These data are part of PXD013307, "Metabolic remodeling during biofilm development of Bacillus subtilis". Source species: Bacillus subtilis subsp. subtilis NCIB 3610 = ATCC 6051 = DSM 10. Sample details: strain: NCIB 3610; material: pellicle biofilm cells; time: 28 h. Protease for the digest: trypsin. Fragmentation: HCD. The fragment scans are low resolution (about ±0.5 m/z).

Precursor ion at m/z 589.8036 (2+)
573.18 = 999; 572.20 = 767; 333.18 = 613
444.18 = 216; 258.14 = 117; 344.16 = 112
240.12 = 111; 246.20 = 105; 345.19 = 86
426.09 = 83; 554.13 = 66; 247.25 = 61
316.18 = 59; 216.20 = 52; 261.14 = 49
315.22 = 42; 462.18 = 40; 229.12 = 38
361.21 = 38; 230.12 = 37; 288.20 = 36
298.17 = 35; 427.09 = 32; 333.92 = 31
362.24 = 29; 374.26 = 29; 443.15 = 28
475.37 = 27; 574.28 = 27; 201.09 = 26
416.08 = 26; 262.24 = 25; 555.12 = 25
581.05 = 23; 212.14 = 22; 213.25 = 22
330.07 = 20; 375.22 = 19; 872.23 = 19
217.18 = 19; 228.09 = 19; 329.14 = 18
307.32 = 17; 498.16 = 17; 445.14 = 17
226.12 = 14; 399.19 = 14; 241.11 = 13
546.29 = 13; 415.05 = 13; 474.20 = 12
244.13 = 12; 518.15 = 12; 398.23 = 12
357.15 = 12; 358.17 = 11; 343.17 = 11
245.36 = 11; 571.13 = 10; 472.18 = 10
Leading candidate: VLERYPNC[+57.0215]K
How sure: 90%
Elemental formula: C51H83N15O15S
Theoretical neutral mass: 1177.5914 Da
Precursor mass error: +1.1 ppm
Explained intensity: 0%
From protein: Sigma-w pathway protein YsdB (ysdB, P94520)
Protein positions: 106-114
Measured neutral mass: 1177.593 Da
Order taken from the database: V1-K9
Fragment matches: -